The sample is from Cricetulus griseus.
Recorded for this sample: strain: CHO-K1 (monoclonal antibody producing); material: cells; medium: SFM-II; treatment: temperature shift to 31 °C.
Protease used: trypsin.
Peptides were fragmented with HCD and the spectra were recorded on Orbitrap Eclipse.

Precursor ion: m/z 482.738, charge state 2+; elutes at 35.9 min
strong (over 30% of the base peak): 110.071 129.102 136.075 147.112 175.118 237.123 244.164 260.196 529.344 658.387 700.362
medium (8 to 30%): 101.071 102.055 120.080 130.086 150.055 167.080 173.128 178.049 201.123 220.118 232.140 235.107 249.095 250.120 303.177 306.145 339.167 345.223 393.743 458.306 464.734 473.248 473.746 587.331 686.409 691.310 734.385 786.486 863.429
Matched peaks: 147.112 = y1; 244.164 = y2; 700.362 = y7; 863.429 = y8; 129.102 = y1-H2O; 130.086 = y1-NH3; 237.123 = a2; 136.075 = imm. Y
ID: TYGGDNIPK
Estimated confidence: 99%
Molecular formula: C42H65N11O15
Intensity explained: 39%
Cleavages seen: 4 of 8
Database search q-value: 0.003
Observed mass: 963.461 Da
Specificity: one end was not made by the enzyme
Order not fixed by the main ion series: G3-I7